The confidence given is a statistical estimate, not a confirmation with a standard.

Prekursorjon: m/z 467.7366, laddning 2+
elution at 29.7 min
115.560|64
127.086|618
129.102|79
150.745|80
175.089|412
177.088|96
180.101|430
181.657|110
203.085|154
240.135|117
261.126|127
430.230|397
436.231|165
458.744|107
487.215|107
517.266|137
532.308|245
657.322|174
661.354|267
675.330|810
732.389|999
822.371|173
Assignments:
y5	532.308
y6	661.354
y7	732.389
b2	203.085
y1-H2O	129.102
a2	175.089
Best candidate: AMAETGQVK (0.90)
Mods: none | Theoretical neutral mass: 933.4590 Da | Error: -0.3 ppm | Matched intensity: 37% | Bonds covered: 3 of 8 | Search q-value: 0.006 | Measured neutral mass: 933.459 Da | Order not shown by the fragments: A1-M2, T5-K9

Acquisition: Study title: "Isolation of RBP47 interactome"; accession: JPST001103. Sampled organism(s): Arabidopsis thaliana. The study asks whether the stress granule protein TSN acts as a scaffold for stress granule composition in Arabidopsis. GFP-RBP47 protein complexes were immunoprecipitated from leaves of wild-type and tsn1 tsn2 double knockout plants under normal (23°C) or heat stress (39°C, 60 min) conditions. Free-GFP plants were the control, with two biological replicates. Sample conditions: material: leaf; extract: anti-GFP immunoprecipitate, on-bead tryptic digest. The proteins underwent trypsin digestion. Mass spectrometer used: LTQ Orbitrap.